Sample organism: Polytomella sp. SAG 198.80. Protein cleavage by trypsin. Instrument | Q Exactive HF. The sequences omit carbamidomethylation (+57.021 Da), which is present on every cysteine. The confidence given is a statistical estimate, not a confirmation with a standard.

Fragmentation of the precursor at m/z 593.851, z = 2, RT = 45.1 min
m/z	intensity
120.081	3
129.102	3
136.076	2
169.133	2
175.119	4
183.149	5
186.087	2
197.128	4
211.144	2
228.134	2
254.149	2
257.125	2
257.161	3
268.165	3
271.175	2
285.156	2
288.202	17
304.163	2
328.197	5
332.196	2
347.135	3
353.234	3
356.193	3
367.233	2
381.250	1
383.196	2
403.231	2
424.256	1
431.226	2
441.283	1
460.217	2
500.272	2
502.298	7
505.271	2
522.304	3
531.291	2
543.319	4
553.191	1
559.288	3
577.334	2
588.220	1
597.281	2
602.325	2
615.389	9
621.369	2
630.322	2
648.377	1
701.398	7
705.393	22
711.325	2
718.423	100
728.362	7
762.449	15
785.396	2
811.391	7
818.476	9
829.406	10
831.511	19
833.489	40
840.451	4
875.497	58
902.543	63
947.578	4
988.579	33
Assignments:
- imm. F, 120.081
- PV-CO internal, 169.133
- y1, 175.119
- IP-CO internal, 183.149
- b3, 186.087
- PV internal, 197.128
- IP internal, 211.144
- AGV internal, 228.134
- a4, 257.161
- y2-NH3, 271.175
- b4, 285.156
- y2, 288.202
- a5, 328.197
- b5, 356.193
- VAIP internal, 381.250
- PVFS internal, 431.226
- y4-NH3, 505.271
- y4, 522.304
- y5, 621.369
- y6-NH3, 701.398
- y6, 718.423
- y7, 831.511
- y8, 902.543
Candidates: {"GAGVAIPVFSLR": "99%"}
Elemental formula: C55H91N15O14
Calculated monoisotopic mass: 1185.6870 Da
Matched intensity: 47%
Backbone bonds with an ion: 8 of 11
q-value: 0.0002
Protein: 4-alpha-glucanotransferase (PPAR00522_LOCUS18069, A0A7S0YLP0)
Measured neutral mass: 1185.687 Da